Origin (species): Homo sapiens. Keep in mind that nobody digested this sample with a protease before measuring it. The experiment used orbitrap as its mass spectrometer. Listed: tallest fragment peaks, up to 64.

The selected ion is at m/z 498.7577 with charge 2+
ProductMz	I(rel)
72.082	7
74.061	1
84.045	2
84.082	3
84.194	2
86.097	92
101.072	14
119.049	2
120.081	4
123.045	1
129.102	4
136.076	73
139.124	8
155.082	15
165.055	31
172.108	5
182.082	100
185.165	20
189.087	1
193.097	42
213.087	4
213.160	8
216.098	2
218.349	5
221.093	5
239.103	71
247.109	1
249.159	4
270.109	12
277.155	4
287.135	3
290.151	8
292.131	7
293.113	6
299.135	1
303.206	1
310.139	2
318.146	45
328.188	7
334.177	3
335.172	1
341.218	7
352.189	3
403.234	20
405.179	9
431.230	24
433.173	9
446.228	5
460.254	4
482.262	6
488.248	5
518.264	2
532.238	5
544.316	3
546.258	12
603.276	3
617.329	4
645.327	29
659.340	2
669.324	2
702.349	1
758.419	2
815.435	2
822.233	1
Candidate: IVDPGYLGY (99%)
Calculated mass: 995.4964 Da | Bond coverage: 6 of 8 | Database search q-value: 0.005 | From protein: Interleukin-13 receptor subunit alpha-2 (IL13RA2, Q14627) | Location: 40-48 | Residues whose order the peaks leave open: I1-V2, P4-G5
Annotation: y1 at 182.082, immonium L/I at 86.097, immonium Y at 136.076, y2 at 239.103, PGY internal at 318.146, b6 at 645.327, PGYL internal at 431.230, a2 at 185.165, PG internal at 155.082, DPG internal at 270.109, DPGY internal at 433.173, b2 at 213.160, immonium V at 72.082, b3 at 328.188, b5 at 482.262, y2-H2O at 221.093, YL-CO internal at 249.159, YL internal at 277.155, a6 at 617.329, DP internal at 213.087, y3-H2O at 334.177, y3 at 352.189, y6 at 669.324, b8 at 815.435